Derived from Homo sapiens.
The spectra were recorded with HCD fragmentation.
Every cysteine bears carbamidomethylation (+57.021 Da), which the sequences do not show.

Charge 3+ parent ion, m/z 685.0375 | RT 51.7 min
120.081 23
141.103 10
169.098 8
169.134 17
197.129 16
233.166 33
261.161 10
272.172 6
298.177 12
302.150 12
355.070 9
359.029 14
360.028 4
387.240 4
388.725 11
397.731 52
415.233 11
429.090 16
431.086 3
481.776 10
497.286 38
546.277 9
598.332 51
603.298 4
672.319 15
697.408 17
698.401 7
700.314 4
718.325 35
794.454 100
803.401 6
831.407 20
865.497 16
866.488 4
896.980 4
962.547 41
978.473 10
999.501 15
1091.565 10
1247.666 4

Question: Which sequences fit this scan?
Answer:
1. FLPGFLMGDLPAPVTPQPR	99%

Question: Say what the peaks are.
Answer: imm(F) 120.081, internal PA-CO 141.103, internal PA 169.098, internal PV-CO 169.134, internal PV 197.129, a2 233.166, b2 261.161, y2 272.172, internal PVT 298.177, internal PGF 302.150, a4 387.240, y7-H2O²⁺ 388.725, y7²⁺ 397.731, b4 415.233, y9²⁺ 481.776, y4 497.286, internal PGFLM 546.277, y5 598.332, internal PGFLMG 603.298, y6 697.408, y7 794.454, y8 865.497, y17²⁺ 896.980, y9 962.547, b9 978.473, b10 1091.565, y12 1247.666

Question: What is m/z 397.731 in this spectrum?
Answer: The peak at m/z 397.731 comes from y7²⁺, that is, the last 7 residues (PVTPQPR), charge 2+.

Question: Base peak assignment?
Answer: Assignment for m/z 794.454: y7, i.e. the last 7 residues (PVTPQPR), charge 1+.

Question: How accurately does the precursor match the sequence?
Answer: Taking 685.0362 as the calculated m/z, the error equals +2.0 ppm.

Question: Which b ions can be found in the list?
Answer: b2, b4, b9 and b10.